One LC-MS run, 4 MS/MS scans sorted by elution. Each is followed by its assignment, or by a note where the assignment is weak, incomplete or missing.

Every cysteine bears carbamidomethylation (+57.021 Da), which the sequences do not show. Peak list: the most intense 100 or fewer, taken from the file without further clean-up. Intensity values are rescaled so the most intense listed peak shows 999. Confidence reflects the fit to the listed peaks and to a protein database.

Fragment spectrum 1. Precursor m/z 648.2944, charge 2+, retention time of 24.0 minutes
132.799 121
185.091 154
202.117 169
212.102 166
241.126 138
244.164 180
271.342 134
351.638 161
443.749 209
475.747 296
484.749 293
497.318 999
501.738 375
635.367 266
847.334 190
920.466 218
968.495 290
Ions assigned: y2 +PK (244.164), y4 +PR (497.318), y9-H3PO4 (968.495), y9-H3PO4^2 (484.749), b2-H2O (212.102), a2 (202.117)
Suggested sequence: QTPM[Oxidation]ASS[Phospho]PRPK 0.85 or QTPM[Oxidation]AS[Phospho]SPRPK 0.05
The doubt is over which residue is modified.
Theoretical neutral mass: 1294.5741 Da; Share of listed intensity explained: 48%; Organism: Homo sapiens; Measured neutral mass: 1294.574 Da

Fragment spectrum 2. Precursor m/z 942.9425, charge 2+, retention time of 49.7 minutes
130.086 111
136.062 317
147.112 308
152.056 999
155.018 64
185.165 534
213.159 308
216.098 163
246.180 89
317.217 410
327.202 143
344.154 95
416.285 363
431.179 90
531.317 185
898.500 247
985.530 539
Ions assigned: y1 +K (147.112), y2 +V (246.180), y3 +A (317.217), y4 +V (416.285), y5 +D (531.317), b2 +LV (213.159), b3 +N (327.202), y1-NH3 (130.086), y9-H3PO4 (898.500), y10-H3PO4 (985.530), a2 (185.165), int NT (216.098), int NTQ (344.154)
Suggested sequence: LVNTQDMSAS[Phospho]QVDVAVK 0.95 or LVNTQDMS[Phospho]ASQVDVAVK 0.05
The doubt is over which residue is modified.
Theoretical neutral mass: 1883.8700 Da; Share of listed intensity explained: 70%; Organism: Homo sapiens; Measured neutral mass: 1883.870 Da

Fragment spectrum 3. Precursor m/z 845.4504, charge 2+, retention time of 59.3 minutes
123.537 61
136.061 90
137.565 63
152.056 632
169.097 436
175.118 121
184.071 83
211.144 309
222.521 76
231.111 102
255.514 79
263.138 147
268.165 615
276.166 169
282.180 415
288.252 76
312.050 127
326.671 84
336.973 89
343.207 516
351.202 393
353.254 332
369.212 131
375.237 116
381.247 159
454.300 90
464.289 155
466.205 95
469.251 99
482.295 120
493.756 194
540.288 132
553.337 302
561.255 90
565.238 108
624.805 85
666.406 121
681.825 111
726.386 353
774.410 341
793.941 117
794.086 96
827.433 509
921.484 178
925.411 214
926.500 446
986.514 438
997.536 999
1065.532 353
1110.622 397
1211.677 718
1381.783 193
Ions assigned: y1 +R (175.118), y3 +PA (343.207), y9 (925.411), b2 +IP (211.144), b3 +A (282.180), b4 +V (381.247), b5 +T (482.295), y5-H3PO4 (469.251), y6-H3PO4 (540.288), y8-H3PO4 (726.386), y9-H3PO4 (827.433), y10-H3PO4 (926.500), y11-H3PO4 (997.536), y12-H3PO4 (1110.622), y13-H3PO4 (1211.677), y15-H3PO4 (1381.783), b5-H2O (464.289), a4 (353.254), a5 (454.300), int PA (169.097), int PAV (268.165), int PAVT (369.212)
Suggested sequence: IPAVTLAVTSVAGS[Phospho]PAR 0.99
Theoretical neutral mass: 1688.8862 Da; Share of listed intensity explained: 60%; Organism: Homo sapiens; Measured neutral mass: 1688.886 Da

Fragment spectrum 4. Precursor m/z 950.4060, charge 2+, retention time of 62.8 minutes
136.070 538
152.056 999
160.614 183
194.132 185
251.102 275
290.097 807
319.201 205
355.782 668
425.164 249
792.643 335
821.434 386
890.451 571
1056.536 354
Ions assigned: y7 (821.434), b3 +SSD (290.097), y8-H3PO4 (890.451)
Suggested sequence: SSDYQFPSS[Phospho]PFTDTLK 0.40 or SSDY[Phospho]QFPSSPFTDTLK 0.10 or SSDYQFPS[Phospho]SPFTDTLK 0.05
The doubt is over which residue is modified.
Measured neutral mass: 1898.797 Da

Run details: The sample material stems from Homo sapiens. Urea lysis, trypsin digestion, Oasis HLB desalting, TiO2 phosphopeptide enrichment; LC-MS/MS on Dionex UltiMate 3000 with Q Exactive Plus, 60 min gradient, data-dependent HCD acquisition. The digest was prepared with trypsin. Instrument: Q Exactive Plus.